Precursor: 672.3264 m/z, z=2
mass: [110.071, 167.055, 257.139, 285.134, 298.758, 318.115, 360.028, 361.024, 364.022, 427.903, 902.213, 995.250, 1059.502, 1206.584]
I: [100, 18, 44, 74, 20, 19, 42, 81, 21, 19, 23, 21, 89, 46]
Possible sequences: {"HFALNNQETNR": "weak, 60%"}
Neutral mass: 1342.638 Da
What each peak is:
110.071,imm. H
257.139,a2
285.134,b2
1059.502,y9
1206.584,y10

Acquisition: Taxonomy: Flavobacterium johnsoniae. Sample conditions: strain: CJ1827 (streptomycin-resistant derivative of ATCC 17061); material: cell lysate; medium: Casitone Yeast Extract (CYE); extract: anti-GFP co-immunoprecipitation after DSSO cross-linking. The peptides result from digestion with trypsin. Data acquired on Q Exactive Plus. Fragments with a clear isotope pattern were recalculated as singly charged ions.